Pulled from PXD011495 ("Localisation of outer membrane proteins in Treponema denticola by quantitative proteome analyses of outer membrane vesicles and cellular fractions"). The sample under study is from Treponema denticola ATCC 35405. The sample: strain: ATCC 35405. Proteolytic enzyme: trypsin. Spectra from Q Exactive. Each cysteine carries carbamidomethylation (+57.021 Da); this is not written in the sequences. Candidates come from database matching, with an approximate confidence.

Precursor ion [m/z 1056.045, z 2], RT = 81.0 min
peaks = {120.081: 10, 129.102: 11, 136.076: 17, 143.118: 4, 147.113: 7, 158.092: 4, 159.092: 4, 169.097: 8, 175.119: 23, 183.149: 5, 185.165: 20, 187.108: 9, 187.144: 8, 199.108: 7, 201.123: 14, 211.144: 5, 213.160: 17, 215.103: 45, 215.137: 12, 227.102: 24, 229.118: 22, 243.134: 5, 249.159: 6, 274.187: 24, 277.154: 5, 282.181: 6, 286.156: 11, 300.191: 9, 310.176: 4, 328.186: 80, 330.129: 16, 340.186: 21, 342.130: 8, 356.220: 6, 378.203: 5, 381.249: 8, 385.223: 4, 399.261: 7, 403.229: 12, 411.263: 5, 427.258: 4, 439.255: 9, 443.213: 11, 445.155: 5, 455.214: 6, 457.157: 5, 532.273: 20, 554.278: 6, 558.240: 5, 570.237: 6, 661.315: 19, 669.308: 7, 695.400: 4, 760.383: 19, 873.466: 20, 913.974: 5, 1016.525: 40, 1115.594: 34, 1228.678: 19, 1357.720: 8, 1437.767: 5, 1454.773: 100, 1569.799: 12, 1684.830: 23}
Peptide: VDLVDDPELVE(me)LVEEEVR [90%]
Modified residues: methylation on E11
Formula: C92H151N21O35
Calculated mass: 2110.0681 Da
Share of listed intensity explained: 82%
Bond coverage: 16 of 17
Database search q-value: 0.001
Protein: Elongation factor Tu (tuf, Q73PN3)
Species: Treponema denticola
Stretches of unproven order: V1-D2
Annotation: y1-NH3 = 158.092, y1 = 175.119, internal-LV-CO = 185.165, a2 = 187.108, internal-PE-CO = 199.108, internal-DL-CO = 201.123, internal-LV = 213.160, b2 = 215.103, internal-EL-CO = 215.137, internal-PE = 227.102, internal-DL = 229.118, internal-EL = 243.134, y2 = 274.187, a3 = 300.191, b3-H2O = 310.176, b3 = 328.186, internal-VDD = 330.129, internal-PEL = 340.186, internal-DPE = 342.130, internal-LVE(me) = 356.220, y3-H2O = 385.223, a4 = 399.261, y3 = 403.229, b4 = 427.258, internal-PELV = 439.255, internal-DLVD = 443.213, internal-DPEL = 455.214, internal-DDPE = 457.157, y4 = 532.273, y5 = 661.315, internal-PELVE(me)L = 695.400, y6 = 760.383, y7 = 873.466, y8 = 1016.525, y9 = 1115.594, y10 = 1228.678, y11 = 1357.720, y12 = 1454.773, y13 = 1569.799, y14 = 1684.830